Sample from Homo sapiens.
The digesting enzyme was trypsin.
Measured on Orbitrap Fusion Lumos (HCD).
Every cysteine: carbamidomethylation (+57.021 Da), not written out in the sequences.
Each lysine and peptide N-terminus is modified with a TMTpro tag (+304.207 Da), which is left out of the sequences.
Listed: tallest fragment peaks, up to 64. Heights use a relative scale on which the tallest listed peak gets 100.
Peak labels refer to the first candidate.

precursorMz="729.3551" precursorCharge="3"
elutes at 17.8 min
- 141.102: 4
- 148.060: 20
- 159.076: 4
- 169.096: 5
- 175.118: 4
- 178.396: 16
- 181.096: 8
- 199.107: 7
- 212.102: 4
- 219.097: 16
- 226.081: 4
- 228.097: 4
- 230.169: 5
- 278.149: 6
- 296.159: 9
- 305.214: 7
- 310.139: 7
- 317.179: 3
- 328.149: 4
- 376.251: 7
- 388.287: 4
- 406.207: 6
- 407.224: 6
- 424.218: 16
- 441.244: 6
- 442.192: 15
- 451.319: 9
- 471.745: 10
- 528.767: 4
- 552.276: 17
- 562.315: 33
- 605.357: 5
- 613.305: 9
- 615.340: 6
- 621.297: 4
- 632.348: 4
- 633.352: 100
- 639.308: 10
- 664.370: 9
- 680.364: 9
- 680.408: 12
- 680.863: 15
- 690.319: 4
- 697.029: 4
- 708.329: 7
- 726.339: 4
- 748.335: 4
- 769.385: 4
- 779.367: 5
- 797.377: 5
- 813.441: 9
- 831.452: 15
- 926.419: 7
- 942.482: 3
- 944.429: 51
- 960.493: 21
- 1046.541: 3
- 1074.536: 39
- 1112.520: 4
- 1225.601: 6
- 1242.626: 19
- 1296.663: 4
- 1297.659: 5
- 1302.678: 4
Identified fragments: y1+ at 148.060, y2+ at 219.097, y9+ at 944.429, y11+ at 1112.520, b1+ at 376.251, b3+ at 562.315, b4+ at 633.352, b6+ at 831.452, b7+ at 960.493, b8+ at 1074.536, b10+ at 1242.626, y9-H2O+ at 926.419, b4-H2O+ at 615.340, b6-H2O+ at 813.441, b7-H2O+ at 942.482, b10-NH3+ at 1225.601, a4+ at 605.357, a8+ at 1046.541, internal AP-CO at 141.102, internal SA at 159.076, internal AP at 169.096, internal PT-H2O at 181.096, internal PT at 199.107, internal NP at 212.102, internal PPT-H2O at 278.149, internal PPT at 296.159, internal PTE-H2O at 310.139, internal PTE at 328.149, internal PPTQ at 424.218, internal PTEN at 442.192, internal PPTQQ at 552.276, internal PPTQQS at 639.308, intact tag at 305.214
Suggested sequence: AGEAPTENPAPPTQQSSAE
Est. probability: 0.99
Modified residues: only the fixed ones; Monoisotopic mass: 2185.0460 Da; Bond coverage: 9 of 18; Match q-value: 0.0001; Order not fixed by the main ion series: G2-E3, P5-T6, P9-A10, P11-S17